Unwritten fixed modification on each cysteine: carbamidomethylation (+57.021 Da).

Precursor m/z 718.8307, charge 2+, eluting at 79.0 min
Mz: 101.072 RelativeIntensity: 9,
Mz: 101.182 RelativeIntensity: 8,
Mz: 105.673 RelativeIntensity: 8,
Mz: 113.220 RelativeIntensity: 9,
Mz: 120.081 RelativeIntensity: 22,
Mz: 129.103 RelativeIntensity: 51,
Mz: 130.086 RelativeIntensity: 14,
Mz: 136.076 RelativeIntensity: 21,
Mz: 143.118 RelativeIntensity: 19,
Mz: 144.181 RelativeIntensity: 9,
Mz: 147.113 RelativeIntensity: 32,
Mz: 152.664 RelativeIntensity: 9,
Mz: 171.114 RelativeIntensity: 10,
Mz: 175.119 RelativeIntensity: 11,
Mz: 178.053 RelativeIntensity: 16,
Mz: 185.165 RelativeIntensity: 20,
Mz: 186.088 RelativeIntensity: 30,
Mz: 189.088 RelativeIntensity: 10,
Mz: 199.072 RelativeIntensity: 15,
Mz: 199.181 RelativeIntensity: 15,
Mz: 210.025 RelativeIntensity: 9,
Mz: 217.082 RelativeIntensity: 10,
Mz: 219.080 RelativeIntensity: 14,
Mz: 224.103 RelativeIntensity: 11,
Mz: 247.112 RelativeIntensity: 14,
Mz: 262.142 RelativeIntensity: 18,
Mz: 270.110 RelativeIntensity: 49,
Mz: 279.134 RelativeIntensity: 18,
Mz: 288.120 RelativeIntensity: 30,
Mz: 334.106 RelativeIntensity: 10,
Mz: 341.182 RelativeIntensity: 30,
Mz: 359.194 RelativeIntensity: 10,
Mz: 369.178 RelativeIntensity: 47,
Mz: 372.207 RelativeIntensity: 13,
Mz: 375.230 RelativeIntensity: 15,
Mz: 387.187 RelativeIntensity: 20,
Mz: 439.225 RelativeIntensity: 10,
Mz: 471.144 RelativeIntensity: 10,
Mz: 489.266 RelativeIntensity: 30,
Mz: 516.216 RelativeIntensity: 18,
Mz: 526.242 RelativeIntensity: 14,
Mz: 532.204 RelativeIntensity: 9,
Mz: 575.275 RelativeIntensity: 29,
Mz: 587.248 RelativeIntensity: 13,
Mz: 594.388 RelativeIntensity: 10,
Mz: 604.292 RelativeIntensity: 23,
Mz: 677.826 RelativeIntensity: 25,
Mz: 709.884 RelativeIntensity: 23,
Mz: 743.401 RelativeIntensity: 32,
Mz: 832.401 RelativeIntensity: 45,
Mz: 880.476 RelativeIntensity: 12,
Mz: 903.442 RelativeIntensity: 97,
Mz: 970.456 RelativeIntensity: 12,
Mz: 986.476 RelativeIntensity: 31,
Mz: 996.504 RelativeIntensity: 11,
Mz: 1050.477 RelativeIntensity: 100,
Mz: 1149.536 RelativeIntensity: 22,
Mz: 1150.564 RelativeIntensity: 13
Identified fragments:
  129.103 y1-H2O
  130.086 y1-NH3
  143.118 AV-CO internal
  147.113 y1
  171.114 AV internal
  189.088 a2
  199.072 b2-H2O
  217.082 b2
  219.080 M(+15.99)A internal
  247.112 VM(+15.99) internal
  262.142 y2
  270.110 b3-H2O
  288.120 b3
  334.106 M(+15.99)AD internal
  359.194 y6(2+)
  369.178 b4-H2O
  387.187 b4
  489.266 y4
  516.216 b5-H2O
  575.275 y10(2+)
  587.248 b6-H2O
  604.292 y5
  832.401 y7
  903.442 y8
  986.476 y9-CH4SO
  1050.477 y9
  1149.536 y10
First choice: ESAVM(+15.99)ADIDNIDK
Certainty: confident, 99%
PTMs: oxidation on M5
Molecular formula: C58H97N15O25S
Theoretical neutral mass: 1435.6501 Da
Explained intensity: 63%
Species: Saccharomyces cerevisiae
Neutral mass: 1435.647 Da

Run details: Sample species: Saccharomyces cerevisiae. Conditions of this sample: treatment: anti-FLAG pull-down (bait Xrn1-FLAG); extract: SDS-PAGE in-gel tryptic digest. Digestion enzyme: trypsin. MS2 spectra: HCD, acquired on Q Exactive.